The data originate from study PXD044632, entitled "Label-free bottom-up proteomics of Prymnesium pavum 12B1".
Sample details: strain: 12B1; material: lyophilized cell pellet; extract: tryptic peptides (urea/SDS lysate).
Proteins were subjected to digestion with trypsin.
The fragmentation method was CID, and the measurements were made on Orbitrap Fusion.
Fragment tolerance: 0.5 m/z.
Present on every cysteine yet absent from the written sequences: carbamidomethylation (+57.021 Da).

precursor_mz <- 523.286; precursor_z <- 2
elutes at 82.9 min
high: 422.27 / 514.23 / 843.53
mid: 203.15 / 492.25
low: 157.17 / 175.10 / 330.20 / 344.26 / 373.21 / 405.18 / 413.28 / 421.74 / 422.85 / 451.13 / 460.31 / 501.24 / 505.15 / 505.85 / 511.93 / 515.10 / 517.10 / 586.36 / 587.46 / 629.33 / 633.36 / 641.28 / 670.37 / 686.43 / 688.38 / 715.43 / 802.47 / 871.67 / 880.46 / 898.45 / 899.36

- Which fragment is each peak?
  y5	633.36
y7	843.53
y7(2+)	422.27
b2	203.15
parent-H2O(2+)	514.23

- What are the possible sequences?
  TTPLLDMVR (confidence 90%)

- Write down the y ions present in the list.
  y5 and y7.

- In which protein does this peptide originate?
  1-deoxy-D-xylulose-5-phosphate synthase (AB1Y20_016559, A0AB34ID38), residues 66 to 74.

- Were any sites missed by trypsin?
  No.

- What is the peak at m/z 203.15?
  The peak at m/z 203.15 belongs to b2, i.e. the first 2 residues (TT), charge 1+.